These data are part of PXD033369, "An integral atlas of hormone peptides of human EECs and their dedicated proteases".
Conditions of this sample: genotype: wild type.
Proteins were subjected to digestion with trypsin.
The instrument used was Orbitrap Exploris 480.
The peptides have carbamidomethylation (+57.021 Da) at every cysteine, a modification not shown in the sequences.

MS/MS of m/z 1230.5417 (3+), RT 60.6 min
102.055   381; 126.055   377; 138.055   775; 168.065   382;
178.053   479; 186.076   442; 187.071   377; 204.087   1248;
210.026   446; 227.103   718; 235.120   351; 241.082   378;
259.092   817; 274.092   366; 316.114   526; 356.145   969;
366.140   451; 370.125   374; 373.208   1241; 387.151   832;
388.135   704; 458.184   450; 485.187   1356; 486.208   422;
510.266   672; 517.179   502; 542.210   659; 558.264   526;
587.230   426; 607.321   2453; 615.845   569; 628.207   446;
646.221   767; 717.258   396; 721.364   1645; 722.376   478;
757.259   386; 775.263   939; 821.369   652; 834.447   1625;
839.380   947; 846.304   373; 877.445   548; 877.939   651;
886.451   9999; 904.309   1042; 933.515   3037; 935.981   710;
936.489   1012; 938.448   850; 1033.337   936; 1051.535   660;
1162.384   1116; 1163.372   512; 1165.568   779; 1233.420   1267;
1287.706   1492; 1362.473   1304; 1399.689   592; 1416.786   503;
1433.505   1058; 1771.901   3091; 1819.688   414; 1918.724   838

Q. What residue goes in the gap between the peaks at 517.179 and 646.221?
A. The gap equals 129.042 and corresponds to glutamate (E), which has a residue mass of 129.043.

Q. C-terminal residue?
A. Glycine, i.e. G.

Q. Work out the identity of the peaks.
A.
  373.208 y4
  510.266 y5
  607.321 y6
  721.364 y7
  834.447 y8
  933.515 y9
  615.845 y12^2+
  1287.706 y13
  1771.901 y17
  886.451 y17^2+
  935.981 y18^2+
  259.092 b2
  388.135 b3
  517.179 b4
  646.221 b5
  775.263 b6
  904.309 b7
  1162.384 b9
  1233.420 b10
  1362.473 b11
  1433.505 b12
  1918.724 b17
  877.445 y17-18^2+
  877.939 y17-17^2+
  241.082 b2-18
  370.125 b3-18
  628.207 b5-18
  757.259 b6-18
  102.055 a1
  187.071 internal-GE
  227.103 internal-PE
  235.120 internal-PH
  316.114 internal-GEE
  356.145 internal-PEE
  387.151 internal-EAGE
  485.187 internal-PEEE
  542.210 internal-PEEEG
  936.489 y18^2+ M+1

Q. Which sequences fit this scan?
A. EEEEEEEEEAEAGEEAVPEEEGPTVVLNPHPSLG
Assignment confidence: 0.99

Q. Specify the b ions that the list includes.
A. b2, b3, b4, b5, b6, b7, b9, b10, b11, b12 and b17.

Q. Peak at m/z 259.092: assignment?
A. Peak m/z 259.092 -> b2: the first 2 residues (EE), charge 1+.

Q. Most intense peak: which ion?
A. The peak at m/z 886.451 comes from y17^2+, that is, the last 17 residues (PEEEGPTVVLNPHPSLG), charge 2+.

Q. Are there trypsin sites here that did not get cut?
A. Count: 0.